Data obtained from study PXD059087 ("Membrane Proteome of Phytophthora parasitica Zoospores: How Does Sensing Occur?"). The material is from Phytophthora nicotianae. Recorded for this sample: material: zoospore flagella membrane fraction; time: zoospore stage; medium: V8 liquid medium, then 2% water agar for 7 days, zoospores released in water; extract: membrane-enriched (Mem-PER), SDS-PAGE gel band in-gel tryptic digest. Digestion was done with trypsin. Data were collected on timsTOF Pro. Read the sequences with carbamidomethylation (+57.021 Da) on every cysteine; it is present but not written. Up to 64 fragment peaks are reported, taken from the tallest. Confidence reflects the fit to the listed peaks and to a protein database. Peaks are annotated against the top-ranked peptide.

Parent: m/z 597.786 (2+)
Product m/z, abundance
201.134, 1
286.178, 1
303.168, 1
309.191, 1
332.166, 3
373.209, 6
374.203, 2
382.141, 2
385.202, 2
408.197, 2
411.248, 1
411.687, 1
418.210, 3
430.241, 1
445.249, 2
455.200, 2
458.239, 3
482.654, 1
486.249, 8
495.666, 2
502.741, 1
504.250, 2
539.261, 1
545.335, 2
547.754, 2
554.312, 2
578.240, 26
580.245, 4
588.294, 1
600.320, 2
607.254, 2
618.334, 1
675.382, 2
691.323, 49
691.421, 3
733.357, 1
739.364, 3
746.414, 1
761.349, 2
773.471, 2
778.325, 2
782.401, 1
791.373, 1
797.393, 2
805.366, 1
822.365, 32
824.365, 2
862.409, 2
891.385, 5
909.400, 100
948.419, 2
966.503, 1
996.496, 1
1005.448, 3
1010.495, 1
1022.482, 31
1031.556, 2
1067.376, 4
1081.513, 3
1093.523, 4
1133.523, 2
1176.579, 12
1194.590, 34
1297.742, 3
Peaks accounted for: y4 418.21 | y5 +C 578.24 | y6 +L 691.32 | y7 +M 822.37 | y7 2+ 411.69 | y8 +S 909.40 | y8 2+ 455.20 | y9 +I 1022.48 | y10 +A 1093.52 | b3 +TAI 286.18 | b4 +S 373.21 | b5 +M 504.25 | y8-H2O 891.39 | y9-NH3 1005.45 | y9-H2O 2+ 502.74 | b5-H2O 486.25 | int ISM 332.17 | int ISML 445.25
Candidate: TAISMLCDAGR, probability 99%
Calculated monoisotopic mass: 1193.5533 Da
Matched intensity: 69%
Bond coverage: 7 of 10